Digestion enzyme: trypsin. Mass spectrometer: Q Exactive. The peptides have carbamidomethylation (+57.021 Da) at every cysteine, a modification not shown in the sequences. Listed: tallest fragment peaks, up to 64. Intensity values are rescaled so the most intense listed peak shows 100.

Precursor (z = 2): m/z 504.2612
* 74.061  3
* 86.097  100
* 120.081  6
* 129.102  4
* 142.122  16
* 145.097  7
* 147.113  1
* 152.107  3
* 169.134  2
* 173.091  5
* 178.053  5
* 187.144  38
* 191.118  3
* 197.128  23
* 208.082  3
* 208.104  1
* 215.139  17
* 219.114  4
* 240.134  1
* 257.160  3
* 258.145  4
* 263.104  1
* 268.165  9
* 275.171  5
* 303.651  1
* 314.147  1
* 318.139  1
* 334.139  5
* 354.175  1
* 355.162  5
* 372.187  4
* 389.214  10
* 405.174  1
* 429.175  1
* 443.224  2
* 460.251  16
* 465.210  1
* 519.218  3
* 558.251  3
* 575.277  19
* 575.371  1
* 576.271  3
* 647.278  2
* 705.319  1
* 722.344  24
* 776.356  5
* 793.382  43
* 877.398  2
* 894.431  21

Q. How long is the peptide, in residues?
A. Residues: 9.

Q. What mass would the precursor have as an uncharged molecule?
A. It comes to 1006.508 Da, via (m/z − 1.00728) × 2.

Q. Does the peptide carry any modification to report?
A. No, none.

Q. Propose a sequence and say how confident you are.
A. {"ITAFDANQK": "almost certain, 99%"}

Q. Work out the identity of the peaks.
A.
147.11 → y1
275.17 → y2
389.21 → y3
460.25 → y4
575.28 → y5
722.34 → y6
793.38 → y7
894.43 → y8
215.14 → b2
129.10 → y1-H2O
257.16 → y2-H2O
258.15 → y2-NH3
372.19 → y3-NH3
443.22 → y4-NH3
558.25 → y5-NH3
705.32 → y6-NH3
776.36 → y7-NH3
877.40 → y8-NH3
197.13 → b2-H2O
268.17 → b3-H2O
187.14 → a2
145.10 → internal TA-CO
173.09 → internal TA
191.12 → internal AF-CO
219.11 → internal AF
263.10 → internal FD
314.15 → internal ANQ
334.14 → internal AFD
405.17 → internal AFDA
429.18 → internal DANQ
74.06 → imm T
86.10 → imm L/I
120.08 → imm F

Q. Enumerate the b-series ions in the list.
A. b2.

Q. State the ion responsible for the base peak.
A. Ion: imm L/I. m/z: 86.097. Corresponds to the immonium ion of leucine or isoleucine.

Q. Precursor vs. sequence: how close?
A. Calculation gives m/z 504.2615, hence an error of -0.5 ppm.